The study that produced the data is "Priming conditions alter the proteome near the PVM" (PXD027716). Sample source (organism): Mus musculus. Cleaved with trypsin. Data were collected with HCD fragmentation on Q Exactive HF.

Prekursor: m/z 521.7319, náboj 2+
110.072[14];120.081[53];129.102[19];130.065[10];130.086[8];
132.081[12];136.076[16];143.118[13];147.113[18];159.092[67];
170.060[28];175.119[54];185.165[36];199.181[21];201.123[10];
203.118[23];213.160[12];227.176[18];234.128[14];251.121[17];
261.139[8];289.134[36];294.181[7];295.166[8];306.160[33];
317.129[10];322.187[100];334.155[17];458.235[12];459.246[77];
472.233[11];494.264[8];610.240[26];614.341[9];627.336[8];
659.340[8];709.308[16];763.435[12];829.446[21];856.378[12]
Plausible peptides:
- WFVC[Trioxidation]HFR, good
Elemental formula: C49H63N13O11S
Calculated mass: 1041.4491 Da
Precursor mass error: +0.2 ppm
Observed mass: 1041.449 Da
Order taken from the database: none
What each peak is: y2 322.19, y3 459.25, imm. W 159.09, y1 175.12, imm. F 120.08, a2 306.16, y4 610.24, b2 334.16, y5 709.31, imm. H 110.07, y6 856.38